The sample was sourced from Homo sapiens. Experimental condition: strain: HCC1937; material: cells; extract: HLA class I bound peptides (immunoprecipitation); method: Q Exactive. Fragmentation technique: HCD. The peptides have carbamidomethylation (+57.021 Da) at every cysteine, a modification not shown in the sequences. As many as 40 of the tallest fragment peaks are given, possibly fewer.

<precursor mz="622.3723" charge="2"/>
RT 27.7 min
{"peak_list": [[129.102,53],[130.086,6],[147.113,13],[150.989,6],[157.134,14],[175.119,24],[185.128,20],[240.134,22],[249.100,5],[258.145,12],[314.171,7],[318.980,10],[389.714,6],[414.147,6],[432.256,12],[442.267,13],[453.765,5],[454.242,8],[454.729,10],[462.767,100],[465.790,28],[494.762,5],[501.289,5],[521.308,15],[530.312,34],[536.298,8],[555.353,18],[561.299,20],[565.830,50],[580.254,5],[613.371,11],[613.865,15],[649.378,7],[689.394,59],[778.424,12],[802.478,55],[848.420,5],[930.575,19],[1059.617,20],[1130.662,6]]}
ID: IAEKIKEKER
ID confidence: confident
Modifications: none
Elemental formula: C54H98N16O17
Calculated mass: 1242.7296 Da
Error: +0.4 ppm
Bond coverage: 8 of 9
Protein match: Eukaryotic translation initiation factor 3 subunit J (EIF3J, O75822)
Organism: Homo sapiens
Precursor neutral mass: 1242.730 Da
Order taken from the database: K8-E9
Annotation:
157.134,a2
175.119,y1
185.128,b2
240.134,int EK-H2O
258.145,int EK
314.171,b3
432.256,y3
442.267,b4
465.790,y7++
521.308,y8-H2O++
530.312,y8++
555.353,b5
561.299,y4
565.830,y9++
613.371,parent-H2O++
613.865,parent-NH3++
689.394,y5
802.478,y6
930.575,y7
1059.617,y8
1130.662,y9